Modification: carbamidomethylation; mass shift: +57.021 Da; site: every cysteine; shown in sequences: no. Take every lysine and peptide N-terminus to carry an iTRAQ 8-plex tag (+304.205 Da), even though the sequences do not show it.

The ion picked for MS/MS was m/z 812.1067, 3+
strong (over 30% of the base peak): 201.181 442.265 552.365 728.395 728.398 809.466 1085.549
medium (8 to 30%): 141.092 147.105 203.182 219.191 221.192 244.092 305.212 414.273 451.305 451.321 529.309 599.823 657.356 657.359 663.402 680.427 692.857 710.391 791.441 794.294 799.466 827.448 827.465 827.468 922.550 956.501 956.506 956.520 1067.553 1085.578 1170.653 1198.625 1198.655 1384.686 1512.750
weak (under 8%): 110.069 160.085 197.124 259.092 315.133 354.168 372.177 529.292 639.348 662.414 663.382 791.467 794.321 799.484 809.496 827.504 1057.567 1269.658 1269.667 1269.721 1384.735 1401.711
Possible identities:
1) HSQAVEELADQLEQTK - high
PTMs: only the fixed ones | Formula: C90[13C]14H172N28[15N]2O36 | Monoisotopic mass: 2433.2961 Da | Matched intensity: 61% | Backbone bonds with an ion: 15 of 15 | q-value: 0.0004 | Protein match: Myosin-9 (Myh9, Q8VDD5) | Organism: Mus musculus | Precursor neutral mass: 2433.298 Da
Peak identities: 1085.55: b7, 728.40: b4, 809.47: y4, 442.27: b1, 552.37: y2, 827.47: b5, 451.32: y1, 680.43: y3, 956.51: b6, 922.55: y5, 657.36: b3, 663.40: y3-NH3, 244.09: internal DQ, 599.82: b8(2+), 305.21: cleaved tag, 529.31: b2, 710.39: b4-H2O, 799.47: a5, 1067.55: b7-H2O, 692.86: b10(2+), 1198.63: b8, 1384.69: b10, 1512.75: b11, 414.27: a1, 791.47: y4-H2O, 662.41: y3-H2O, 354.17: internal EEL-H2O, 639.35: b3-H2O, 110.07: immonium H, 372.18: internal EEL, 1269.67: b9, 259.09: internal EE

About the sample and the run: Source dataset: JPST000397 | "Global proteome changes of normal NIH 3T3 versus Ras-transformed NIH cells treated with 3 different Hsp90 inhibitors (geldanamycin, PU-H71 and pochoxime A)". Source organism: Mus musculus. Sample conditions: material: cultured fibroblast cells; time: 24 h treatment; medium: DMEM with 10% fetal bovine serum; mixed in run: normal NIH-3T3 and Ras-transformed NIH-3T3 cells treated with vehicle (DMSO), geldanamycin, PU-H71 or pochoxime A. Digested with trypsin. The data come from TripleTOF 5600.